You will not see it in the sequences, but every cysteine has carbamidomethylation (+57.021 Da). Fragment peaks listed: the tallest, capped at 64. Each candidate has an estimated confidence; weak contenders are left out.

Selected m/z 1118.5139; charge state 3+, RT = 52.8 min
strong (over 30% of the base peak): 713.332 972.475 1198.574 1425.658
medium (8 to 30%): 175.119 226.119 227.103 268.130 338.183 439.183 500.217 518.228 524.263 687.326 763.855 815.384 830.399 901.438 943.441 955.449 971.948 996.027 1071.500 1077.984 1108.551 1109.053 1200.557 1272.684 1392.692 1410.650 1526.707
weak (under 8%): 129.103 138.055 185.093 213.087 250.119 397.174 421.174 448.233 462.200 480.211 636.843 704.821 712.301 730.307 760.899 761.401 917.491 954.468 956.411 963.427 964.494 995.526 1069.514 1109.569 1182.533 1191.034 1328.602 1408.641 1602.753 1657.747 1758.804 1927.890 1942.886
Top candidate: KSTEQQQAAPEPDPSTMTPQEQQQYWYR at M+1
How sure: highly likely
Modifications: none
Elemental formula: C144H214N40O51S
Intensity explained: 77%
Protein's organism: Homo sapiens
Measured neutral mass: 3352.520 Da (M+1 peak)
Stretches of unproven order: K1-Q7, P10-E11, P12-D13, P14-S15
What each peak is:
ion	m/z
y10	1425.658
b9	972.475
b11	1198.574
y10++	713.332
b13	1410.650
b8	901.438
y3	524.263
y11	1526.707
y8	1200.557
y1	175.119
int(PE)	227.103
y7	1071.500
y2	338.183
y4	687.326
int(PEPD)	439.183
y15++	971.948
y6	943.441
y5	815.384
y17++	1077.984
y11++	763.855
b9-NH3	955.449
b7	830.399
int(PSTMT)	518.228
int(PQ)	226.119
int(PD)	213.087
y12	1657.747
y9	1328.602
y19++	1191.034
y15-NH3++	963.427
y8-H2O	1182.533
y15	1942.886
b9-H2O	954.468
y10-NH3++	704.821
b18	1927.890
int(STMT)	421.174
int(PS)	185.093
int(PDPS)	397.174
y13	1758.804
y10-NH3	1408.641

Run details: The biological material was derived from Homo sapiens. Sample details: material: bladder tissue; method: LC-MS/MS, Q Exactive HF. Fragment ions were generated by HCD.